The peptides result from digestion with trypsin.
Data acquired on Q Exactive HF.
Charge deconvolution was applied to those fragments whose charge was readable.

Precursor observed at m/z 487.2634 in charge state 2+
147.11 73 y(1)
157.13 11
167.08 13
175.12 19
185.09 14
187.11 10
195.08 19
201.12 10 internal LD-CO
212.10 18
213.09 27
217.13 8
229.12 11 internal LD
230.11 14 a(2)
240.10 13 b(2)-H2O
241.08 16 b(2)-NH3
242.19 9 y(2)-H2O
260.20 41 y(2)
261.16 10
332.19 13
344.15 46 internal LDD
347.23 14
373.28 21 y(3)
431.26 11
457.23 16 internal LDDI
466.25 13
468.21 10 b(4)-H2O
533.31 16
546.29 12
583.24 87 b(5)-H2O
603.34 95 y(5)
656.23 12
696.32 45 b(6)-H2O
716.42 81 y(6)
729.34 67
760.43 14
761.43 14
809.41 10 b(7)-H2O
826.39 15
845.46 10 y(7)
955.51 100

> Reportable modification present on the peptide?
No, nothing to report.

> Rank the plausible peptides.
QELDDILK (99%)

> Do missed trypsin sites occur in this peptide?
Zero.

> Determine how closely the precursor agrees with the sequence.
The calculated m/z is 487.2637, so the error is -0.5 ppm.

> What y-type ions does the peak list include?
y1, y2, y3, y5, y6 and y7.